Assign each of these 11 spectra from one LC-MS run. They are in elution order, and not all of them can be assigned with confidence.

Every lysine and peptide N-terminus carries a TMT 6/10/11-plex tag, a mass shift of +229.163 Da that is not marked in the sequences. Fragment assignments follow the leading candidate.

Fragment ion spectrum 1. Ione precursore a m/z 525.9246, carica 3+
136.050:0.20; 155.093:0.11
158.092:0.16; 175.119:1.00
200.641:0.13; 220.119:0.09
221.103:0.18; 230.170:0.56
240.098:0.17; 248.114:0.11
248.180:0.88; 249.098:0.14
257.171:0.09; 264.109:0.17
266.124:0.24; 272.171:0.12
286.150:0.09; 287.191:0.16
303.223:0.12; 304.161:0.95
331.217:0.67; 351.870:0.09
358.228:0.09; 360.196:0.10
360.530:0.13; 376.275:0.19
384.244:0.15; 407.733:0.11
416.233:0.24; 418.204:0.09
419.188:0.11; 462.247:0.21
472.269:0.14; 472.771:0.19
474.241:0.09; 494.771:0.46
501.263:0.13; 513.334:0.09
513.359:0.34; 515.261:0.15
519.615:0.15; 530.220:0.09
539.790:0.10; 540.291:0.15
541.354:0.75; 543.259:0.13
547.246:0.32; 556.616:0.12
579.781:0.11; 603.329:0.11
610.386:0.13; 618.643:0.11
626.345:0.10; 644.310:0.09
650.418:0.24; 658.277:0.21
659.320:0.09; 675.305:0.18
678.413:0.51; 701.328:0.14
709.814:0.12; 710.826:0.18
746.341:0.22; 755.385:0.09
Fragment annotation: 175.119 is y1, 418.204 is y3, 547.246 is y4, 358.228 is b1, 515.261 is b6^2+, 579.781 is b7^2+, 701.328 is b9^2+, 158.092 is y1-NH3, 530.220 is y4-NH3, 658.277 is y5-H2O, 626.345 is b3-NH3, 755.385 is b4-NH3, 230.170 is tag ion
Assignment: QREEQEEQDR (0.50)

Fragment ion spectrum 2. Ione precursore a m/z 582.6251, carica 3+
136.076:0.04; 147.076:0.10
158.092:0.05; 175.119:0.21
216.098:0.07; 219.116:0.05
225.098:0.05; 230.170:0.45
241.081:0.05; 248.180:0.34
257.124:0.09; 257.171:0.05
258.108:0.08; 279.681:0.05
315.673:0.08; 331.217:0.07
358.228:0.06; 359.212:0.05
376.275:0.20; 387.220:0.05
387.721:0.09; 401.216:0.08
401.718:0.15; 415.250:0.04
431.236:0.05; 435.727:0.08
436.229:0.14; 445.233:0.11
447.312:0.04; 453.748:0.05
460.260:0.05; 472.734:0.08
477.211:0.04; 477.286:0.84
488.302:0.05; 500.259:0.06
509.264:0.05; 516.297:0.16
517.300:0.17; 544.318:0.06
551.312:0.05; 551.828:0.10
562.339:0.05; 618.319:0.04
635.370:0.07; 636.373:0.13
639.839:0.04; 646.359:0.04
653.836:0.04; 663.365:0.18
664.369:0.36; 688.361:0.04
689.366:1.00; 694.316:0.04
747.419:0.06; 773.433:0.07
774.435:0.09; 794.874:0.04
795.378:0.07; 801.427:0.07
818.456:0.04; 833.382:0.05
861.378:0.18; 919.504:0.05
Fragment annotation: 175.119 is y1, 544.318 is y5, 359.212 is b1, 315.673 is b3^2+, 472.734 is b6^2+, 694.316 is b10^2+, 158.092 is y1-NH3, 331.217 is a1, 230.170 is tag ion
Assignment: ERDQADEEGQALR (0.70)

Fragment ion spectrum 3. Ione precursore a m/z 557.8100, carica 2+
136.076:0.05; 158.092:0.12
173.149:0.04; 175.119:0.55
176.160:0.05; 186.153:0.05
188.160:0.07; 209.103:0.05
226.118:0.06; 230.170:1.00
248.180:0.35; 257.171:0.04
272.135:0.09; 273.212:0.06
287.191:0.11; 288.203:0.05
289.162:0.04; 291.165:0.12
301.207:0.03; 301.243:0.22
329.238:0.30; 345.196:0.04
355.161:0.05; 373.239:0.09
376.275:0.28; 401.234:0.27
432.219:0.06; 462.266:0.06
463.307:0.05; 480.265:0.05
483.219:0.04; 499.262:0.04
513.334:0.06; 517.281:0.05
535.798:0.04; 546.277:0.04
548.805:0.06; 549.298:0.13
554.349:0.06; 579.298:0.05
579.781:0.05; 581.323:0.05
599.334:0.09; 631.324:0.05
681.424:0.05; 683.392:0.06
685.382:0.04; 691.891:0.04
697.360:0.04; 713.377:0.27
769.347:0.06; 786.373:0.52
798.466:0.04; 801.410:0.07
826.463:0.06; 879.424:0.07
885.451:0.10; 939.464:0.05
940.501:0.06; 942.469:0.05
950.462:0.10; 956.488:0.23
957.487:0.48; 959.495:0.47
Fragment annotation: 175.119 is y1, 289.162 is y2, 287.191 is b1, 401.234 is b2, 599.334 is b4, 713.377 is b5, 826.463 is b6, 940.501 is b7, 158.092 is y1-NH3, 272.135 is y2-NH3, 499.262 is y4-NH3, 697.360 is y6-NH3, 581.323 is b4-H2O, 373.239 is a2, 685.382 is a5, 798.466 is a6, 548.805 is precursor-H2O^2+, 549.298 is precursor-NH3^2+, 230.170 is tag ion
Assignment: GNPTNLNR (0.85)
Elemental formula: C43[13C]4H80N15[15N]O15
Calculated monoisotopic mass: 1113.6094 Da
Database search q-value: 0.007
Protein: N(6)-adenosine-methyltransferase MT-A70-like protein (Mettl3, Q9VCE6)
Residues whose order the peaks leave open: P3-T4

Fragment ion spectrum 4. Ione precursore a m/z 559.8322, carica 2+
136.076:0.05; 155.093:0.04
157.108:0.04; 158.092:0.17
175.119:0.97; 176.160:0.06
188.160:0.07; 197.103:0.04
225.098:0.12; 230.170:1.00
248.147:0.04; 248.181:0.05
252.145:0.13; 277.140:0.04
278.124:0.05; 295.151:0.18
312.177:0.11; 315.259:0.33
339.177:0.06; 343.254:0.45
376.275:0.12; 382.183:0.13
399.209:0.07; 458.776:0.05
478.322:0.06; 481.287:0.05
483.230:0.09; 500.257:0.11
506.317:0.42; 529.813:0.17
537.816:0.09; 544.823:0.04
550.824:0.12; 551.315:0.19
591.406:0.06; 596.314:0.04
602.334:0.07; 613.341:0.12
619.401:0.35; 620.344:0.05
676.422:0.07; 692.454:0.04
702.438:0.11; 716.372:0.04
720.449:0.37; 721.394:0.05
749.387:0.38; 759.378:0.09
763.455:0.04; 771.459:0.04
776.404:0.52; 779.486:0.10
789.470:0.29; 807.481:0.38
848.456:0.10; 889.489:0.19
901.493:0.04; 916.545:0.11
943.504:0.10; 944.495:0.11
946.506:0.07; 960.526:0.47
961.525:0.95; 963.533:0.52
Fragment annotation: 175.119 is y1, 312.177 is y2, 399.209 is y3, 500.257 is y4, 613.341 is y5, 776.404 is y6, 343.254 is b1, 506.317 is b2, 619.401 is b3, 720.449 is b4, 807.481 is b5, 157.108 is y1-H2O, 158.092 is y1-NH3, 295.151 is y2-NH3, 382.183 is y3-NH3, 483.230 is y4-NH3, 596.314 is y5-NH3, 759.378 is y6-NH3, 702.438 is b4-H2O, 789.470 is b5-H2O, 315.259 is a1, 478.322 is a2, 591.406 is a3, 692.454 is a4, 779.486 is a5, 550.824 is precursor-H2O^2+, 551.315 is precursor-NH3^2+, 197.103 is int(SH-CO), 225.098 is int(SH), 136.076 is imm. Y, 230.170 is tag ion
Assignment: IYLTSHR (0.95)
Elemental formula: C48[13C]4H84N13[15N]O13
Calculated monoisotopic mass: 1117.6447 Da
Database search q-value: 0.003
Protein: WW domain binding protein 2, isoform E (Wbp2, Q9VU19)
Residues whose order the peaks leave open: none

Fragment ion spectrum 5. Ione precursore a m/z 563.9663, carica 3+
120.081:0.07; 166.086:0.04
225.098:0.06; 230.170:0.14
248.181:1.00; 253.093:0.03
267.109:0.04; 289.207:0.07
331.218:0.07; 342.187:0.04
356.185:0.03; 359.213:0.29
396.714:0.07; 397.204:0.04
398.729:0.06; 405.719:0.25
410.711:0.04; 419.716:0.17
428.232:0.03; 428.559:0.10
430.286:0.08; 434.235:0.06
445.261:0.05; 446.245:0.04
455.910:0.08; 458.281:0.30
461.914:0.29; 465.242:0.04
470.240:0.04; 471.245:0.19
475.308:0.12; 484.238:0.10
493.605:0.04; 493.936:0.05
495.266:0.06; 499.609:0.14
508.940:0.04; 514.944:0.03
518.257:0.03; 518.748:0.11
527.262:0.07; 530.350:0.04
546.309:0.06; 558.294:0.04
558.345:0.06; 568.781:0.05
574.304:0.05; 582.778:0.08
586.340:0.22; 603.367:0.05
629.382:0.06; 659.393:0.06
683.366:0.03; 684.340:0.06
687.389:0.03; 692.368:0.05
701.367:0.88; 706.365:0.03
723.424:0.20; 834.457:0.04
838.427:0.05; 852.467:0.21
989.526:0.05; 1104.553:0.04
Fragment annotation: no assignments
Assignment: unidentified

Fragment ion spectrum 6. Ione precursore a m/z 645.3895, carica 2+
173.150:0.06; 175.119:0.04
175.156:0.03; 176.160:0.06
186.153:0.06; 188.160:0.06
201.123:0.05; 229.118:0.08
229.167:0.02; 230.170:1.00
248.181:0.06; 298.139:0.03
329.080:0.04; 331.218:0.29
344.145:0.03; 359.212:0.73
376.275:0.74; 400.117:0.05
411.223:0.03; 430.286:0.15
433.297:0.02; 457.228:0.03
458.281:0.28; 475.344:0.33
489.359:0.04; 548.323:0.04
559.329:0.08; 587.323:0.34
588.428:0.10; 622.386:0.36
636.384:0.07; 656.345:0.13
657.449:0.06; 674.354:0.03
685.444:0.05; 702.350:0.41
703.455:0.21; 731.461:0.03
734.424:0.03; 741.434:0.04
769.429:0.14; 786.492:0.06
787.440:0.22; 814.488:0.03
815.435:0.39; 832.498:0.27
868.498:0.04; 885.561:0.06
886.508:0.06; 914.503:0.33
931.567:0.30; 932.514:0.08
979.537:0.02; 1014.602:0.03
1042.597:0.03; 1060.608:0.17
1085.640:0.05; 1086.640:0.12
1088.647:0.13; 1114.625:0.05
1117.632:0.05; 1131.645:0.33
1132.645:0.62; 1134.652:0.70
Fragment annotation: 376.275 is y1, 489.359 is y2, 588.428 is y3, 703.455 is y4, 832.498 is y5, 931.567 is y6, 359.212 is b1, 458.281 is b2, 587.323 is b3, 702.350 is b4, 914.503 is b6, 685.444 is y4-H2O, 814.488 is y5-H2O, 331.218 is a1, 430.286 is a2, 559.329 is a3, 674.354 is a4, 886.508 is a6, 636.384 is precursor-H2O^2+, 201.123 is int(VE-CO), 229.118 is int(VE), 344.145 is int(VED), 457.228 is int(EDVL), 230.170 is tag ion
Assignment: EVEDVLK (0.80); else EVEDVIK (0.10)
I/L variants: identical fragment masses.

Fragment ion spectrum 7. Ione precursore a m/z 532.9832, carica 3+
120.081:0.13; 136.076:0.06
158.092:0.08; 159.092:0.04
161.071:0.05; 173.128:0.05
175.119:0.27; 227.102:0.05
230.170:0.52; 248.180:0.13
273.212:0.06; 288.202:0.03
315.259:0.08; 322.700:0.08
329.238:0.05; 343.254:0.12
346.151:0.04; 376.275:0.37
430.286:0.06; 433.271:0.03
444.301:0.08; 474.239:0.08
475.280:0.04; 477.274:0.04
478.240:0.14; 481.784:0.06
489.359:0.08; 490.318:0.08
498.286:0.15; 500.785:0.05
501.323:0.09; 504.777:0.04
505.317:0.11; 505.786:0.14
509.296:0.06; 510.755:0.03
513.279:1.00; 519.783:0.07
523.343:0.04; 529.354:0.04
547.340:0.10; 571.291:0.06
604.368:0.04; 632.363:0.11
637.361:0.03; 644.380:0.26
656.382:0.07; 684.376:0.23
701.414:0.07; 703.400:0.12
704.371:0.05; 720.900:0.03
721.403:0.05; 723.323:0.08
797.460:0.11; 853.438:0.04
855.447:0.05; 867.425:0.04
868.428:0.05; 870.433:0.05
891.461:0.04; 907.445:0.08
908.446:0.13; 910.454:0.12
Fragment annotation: 376.275 is y1, 490.318 is y2, 547.340 is y3, 322.700 is y4^2+, 701.414 is y5, 474.239 is b2, 571.291 is b3, 684.376 is b4, 797.460 is b5, 505.317 is y8-NH3^2+, 656.382 is a4, 230.170 is tag ion
Assignment: DEPIIVGPGNK (0.99)
Elemental formula: C66[13C]8H123N15[15N]2O21
Calculated monoisotopic mass: 1595.9289 Da
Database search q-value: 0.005
Protein: Serine/threonine-protein kinase PITSLRE (Pitslre, Q9VPC0)
Residues whose order the peaks leave open: D1-E2

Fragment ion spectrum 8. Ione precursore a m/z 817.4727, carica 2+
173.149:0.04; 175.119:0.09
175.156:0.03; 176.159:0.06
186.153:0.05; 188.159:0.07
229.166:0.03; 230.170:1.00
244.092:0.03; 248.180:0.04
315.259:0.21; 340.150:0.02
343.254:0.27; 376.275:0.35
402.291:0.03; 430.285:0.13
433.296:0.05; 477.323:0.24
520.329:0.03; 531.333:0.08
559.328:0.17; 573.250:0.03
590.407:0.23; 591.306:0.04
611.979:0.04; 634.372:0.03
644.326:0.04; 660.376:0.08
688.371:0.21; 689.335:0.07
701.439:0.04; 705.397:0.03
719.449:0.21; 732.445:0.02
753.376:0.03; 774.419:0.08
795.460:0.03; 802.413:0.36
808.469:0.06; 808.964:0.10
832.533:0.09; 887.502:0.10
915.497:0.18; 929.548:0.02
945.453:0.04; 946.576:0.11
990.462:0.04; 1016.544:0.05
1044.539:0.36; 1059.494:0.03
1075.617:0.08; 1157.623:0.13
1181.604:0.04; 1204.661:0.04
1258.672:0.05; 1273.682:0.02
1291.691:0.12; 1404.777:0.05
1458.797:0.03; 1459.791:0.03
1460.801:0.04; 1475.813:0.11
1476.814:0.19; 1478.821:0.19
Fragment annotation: 376.275 is y1, 477.323 is y2, 590.407 is y3, 719.449 is y4, 832.533 is y5, 1291.691 is y9, 343.254 is b1, 802.413 is b5, 915.497 is b6, 1044.539 is b7, 1157.623 is b8, 1258.672 is b9, 701.439 is y4-H2O, 1273.682 is y9-H2O, 315.259 is a1, 774.419 is a5, 887.502 is a6, 1016.544 is a7, 808.469 is precursor-H2O^2+, 808.964 is precursor-NH3^2+, 244.092 is int(QD), 230.170 is tag ion
Assignment: IQDSELELTK (0.85)
Elemental formula: C66[13C]8H126N14[15N]2O24
Calculated monoisotopic mass: 1632.9340 Da
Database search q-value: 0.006
Protein: RH63657p (Dmel\CG14868, Q9VF72)
Residues whose order the peaks leave open: Q2-E5

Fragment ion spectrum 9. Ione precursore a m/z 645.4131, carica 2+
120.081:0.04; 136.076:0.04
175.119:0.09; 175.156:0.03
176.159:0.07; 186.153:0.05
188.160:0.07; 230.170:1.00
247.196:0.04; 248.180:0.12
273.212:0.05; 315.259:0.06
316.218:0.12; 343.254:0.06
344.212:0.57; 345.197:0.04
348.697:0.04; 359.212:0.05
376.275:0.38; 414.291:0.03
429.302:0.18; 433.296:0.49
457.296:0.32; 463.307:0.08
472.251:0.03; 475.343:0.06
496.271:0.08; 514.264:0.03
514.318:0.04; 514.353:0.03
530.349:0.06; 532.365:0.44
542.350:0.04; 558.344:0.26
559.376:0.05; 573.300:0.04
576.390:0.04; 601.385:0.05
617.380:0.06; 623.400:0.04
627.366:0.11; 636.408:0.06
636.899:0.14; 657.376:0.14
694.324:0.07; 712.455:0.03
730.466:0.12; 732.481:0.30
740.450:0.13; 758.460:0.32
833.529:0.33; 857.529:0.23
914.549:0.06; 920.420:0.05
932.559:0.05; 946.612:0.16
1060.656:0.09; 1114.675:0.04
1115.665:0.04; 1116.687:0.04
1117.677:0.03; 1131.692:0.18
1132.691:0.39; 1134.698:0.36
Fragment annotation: 376.275 is y1, 433.296 is y2, 532.365 is y3, 732.481 is y5, 833.529 is y6, 946.612 is y7, 344.212 is b1, 457.296 is b2, 558.344 is b3, 758.460 is b5, 857.529 is b6, 914.549 is b7, 514.353 is y3-H2O, 627.366 is b4-H2O, 740.450 is b5-H2O, 316.218 is a1, 429.302 is a2, 530.349 is a3, 730.466 is a5, 636.408 is precursor-H2O^2+, 636.899 is precursor-NH3^2+, 230.170 is tag ion
Assignment: NLTSIVGK (0.65); else NITSLVGK (0.20)
I/L variants: identical fragment masses.

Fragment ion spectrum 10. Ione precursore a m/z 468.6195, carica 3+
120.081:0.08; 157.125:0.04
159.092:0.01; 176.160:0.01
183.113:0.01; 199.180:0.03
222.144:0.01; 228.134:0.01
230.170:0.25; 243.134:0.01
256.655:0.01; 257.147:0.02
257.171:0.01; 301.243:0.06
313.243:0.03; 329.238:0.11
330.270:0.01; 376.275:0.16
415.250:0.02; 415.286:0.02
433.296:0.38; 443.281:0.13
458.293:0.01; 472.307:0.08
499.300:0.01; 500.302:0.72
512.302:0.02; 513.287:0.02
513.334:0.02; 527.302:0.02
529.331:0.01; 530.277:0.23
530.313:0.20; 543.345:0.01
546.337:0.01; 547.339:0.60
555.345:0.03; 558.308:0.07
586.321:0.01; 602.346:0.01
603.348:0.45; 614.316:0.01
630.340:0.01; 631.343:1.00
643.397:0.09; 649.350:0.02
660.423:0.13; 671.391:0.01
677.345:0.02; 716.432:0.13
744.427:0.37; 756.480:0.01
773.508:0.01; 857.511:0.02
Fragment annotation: 376.275 is y1, 433.296 is y2, 547.339 is y3, 660.423 is y4, 773.508 is y5, 329.238 is b1, 443.281 is b2, 500.302 is b3, 631.343 is b4, 744.427 is b5, 857.511 is b6, 529.331 is y3-H2O, 530.313 is y3-NH3, 643.397 is y4-NH3, 756.480 is y5-NH3, 614.316 is b4-NH3, 301.243 is a1, 415.286 is a2, 472.307 is a3, 603.348 is a4, 716.432 is a5, 228.134 is int(LN), 230.170 is tag ion
Assignment: VNGMLLNGK (0.99)
Elemental formula: C56[13C]8H112N14[15N]2O16S
Calculated monoisotopic mass: 1402.8372 Da
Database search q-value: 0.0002
Protein: Polyadenylate-binding protein (pAbp, P21187)
Residues whose order the peaks leave open: none

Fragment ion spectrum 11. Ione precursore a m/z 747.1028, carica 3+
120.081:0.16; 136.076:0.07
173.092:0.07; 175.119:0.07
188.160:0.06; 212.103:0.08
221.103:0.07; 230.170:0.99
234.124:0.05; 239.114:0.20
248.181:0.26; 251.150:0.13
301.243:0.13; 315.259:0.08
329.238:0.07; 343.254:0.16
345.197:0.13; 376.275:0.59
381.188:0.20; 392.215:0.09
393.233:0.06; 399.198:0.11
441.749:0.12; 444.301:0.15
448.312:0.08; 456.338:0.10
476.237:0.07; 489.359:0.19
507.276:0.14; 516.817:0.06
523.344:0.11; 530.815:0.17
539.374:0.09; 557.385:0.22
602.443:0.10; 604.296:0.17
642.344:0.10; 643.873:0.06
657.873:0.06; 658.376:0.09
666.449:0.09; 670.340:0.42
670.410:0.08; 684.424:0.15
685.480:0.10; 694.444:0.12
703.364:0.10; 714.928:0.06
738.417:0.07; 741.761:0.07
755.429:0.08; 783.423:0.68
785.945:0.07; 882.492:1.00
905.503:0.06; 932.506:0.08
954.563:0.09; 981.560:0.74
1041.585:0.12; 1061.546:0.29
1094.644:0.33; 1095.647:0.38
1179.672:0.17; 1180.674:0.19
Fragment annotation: 376.275 is y1, 523.344 is y2, 670.410 is y3, 954.563 is y6, 1179.672 is y8, 345.197 is b1, 476.237 is b2, 604.296 is b3, 703.364 is b4, 530.815 is b5^2+, 932.506 is b12^2+, 120.081 is imm. F, 230.170 is tag ion, 1180.674 is y8 M+1
Assignment: DMQVKPQGLNFFK (0.95)
Elemental formula: C95[13C]12H170N21[15N]3O25S
Calculated monoisotopic mass: 2238.2803 Da
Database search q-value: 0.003
Protein: Calpain-B (CalpB, Q9VT65)
Residues whose order the peaks leave open: P6-Q7, G8-N10

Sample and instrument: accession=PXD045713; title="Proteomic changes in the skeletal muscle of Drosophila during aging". Origin (species): Drosophila melanogaster. Conditions of this sample: run type: fraction series; strain: w1118; material: thorax (skeletal muscle), male; mixed conditions: age 1 week and 8 weeks; fraction: 10. The enzyme used for digestion was trypsin. Setup: Orbitrap Fusion, HCD.